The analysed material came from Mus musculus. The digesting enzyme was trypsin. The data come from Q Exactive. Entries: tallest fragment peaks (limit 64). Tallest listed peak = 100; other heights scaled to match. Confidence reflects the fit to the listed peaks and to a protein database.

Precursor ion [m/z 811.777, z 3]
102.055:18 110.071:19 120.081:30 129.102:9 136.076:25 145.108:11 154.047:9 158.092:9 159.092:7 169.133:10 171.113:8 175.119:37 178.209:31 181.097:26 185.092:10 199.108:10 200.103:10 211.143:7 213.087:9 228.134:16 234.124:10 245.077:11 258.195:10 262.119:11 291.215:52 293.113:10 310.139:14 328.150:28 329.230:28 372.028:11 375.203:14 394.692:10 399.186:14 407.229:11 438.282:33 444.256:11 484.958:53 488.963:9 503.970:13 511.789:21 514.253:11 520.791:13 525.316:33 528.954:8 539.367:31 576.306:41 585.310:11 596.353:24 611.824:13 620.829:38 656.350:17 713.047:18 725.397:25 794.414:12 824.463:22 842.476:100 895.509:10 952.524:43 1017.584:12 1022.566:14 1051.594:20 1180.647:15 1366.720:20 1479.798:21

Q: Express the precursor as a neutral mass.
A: 2432.309 Da, found by subtracting 1.00728 from the m/z and multiplying the difference by 3.

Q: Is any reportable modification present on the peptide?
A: Yes. Modification(s): an iTRAQ 4-plex tag on the N-terminus and an iTRAQ 4-plex tag on K22.

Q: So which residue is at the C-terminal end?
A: K (lysine).

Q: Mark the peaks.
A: 291.215 is y1 | 438.282 is y2 | 525.316 is y3 | 596.353 is y4 | 725.397 is y5 | 824.463 is y6 | 895.509 is y7 | 952.524 is y8 | 1051.594 is y9 | 258.195 is b1 | 329.230 is b2 | 539.367 is b4 | 842.476 is b7 | 1022.566 is b9-H2O | 228.134 is internal-AVG | 310.139 is internal-PTE-H2O | 328.150 is internal-PTE | 399.186 is internal-PTEA | 514.253 is internal-PITSD | 102.055 is imm. E | 120.081 is imm. F | 145.108 is cleaved tag

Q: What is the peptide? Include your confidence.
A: [+144.1021]-LAPITSDPTEAAAVGAVEASFK[+144.1021], 0.99

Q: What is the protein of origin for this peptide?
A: Pyruvate kinase PKM (Pkm, P52480), residues 401 to 422.

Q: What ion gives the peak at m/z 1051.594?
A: m/z 1051.594 represents y9, namely the last 9 residues (VGAVEASFK), charge 1+.